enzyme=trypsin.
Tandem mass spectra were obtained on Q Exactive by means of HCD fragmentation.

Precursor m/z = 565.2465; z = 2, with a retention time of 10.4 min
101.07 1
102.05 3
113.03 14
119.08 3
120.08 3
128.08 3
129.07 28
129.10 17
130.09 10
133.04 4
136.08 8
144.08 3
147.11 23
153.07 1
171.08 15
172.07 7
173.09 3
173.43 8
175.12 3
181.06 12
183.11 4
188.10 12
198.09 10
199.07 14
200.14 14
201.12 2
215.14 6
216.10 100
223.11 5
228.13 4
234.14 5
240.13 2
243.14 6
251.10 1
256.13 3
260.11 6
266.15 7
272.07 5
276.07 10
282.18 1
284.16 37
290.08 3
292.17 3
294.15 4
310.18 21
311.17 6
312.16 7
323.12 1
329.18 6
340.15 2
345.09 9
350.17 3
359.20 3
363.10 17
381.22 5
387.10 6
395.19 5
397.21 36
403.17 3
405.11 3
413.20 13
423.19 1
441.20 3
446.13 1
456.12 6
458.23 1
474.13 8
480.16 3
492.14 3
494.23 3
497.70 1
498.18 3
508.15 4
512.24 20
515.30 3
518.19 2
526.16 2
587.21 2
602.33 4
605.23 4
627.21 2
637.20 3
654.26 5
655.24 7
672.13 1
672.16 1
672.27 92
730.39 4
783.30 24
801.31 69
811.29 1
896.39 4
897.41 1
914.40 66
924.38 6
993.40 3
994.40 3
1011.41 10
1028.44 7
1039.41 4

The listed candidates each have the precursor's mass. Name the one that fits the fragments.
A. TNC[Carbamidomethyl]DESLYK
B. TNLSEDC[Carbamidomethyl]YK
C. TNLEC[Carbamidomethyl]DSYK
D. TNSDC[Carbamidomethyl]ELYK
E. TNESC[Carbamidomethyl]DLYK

C.

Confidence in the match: 0.99
Interpreted peaks: 147.11: y1 | 310.18: y2 | 397.21: y3 | 512.24: y4 | 672.27: y5 | 801.31: y6 | 914.40: y7 | 1028.44: y8 | 216.10: b2 | 329.18: b3 | 458.23: b4 | 129.10: y1-H2O | 130.09: y1-NH3 | 292.17: y2-H2O | 494.23: y4-H2O | 655.24: y5-NH3 | 783.30: y6-H2O | 896.39: y7-H2O | 1011.41: y8-NH3 | 198.09: b2-H2O | 199.07: b2-NH3 | 311.17: b3-H2O | 312.16: b3-NH3 | 441.20: b4-NH3 | 188.10: a2 | 200.14: int(NL-CO) | 215.14: int(LE-CO) | 223.11: int(SY-CO) | 228.13: int(NL) | 243.14: int(LE) | 251.10: int(SY) | 272.07: int(EC[Carbamidomethyl]-H2O) | 276.07: int(C[Carbamidomethyl]D) | 290.08: int(EC[Carbamidomethyl]) | 345.09: int(C[Carbamidomethyl]DS-H2O) | 363.10: int(C[Carbamidomethyl]DS) | 387.10: int(EC[Carbamidomethyl]D-H2O) | 403.17: int(LEC[Carbamidomethyl]) | 405.11: int(EC[Carbamidomethyl]D) | 492.14: int(EC[Carbamidomethyl]DS) | 518.19: int(LEC[Carbamidomethyl]D) | 526.16: int(C[Carbamidomethyl]DSY) | 102.05: immonium E | 133.04: immonium C(cam) | 136.08: immonium Y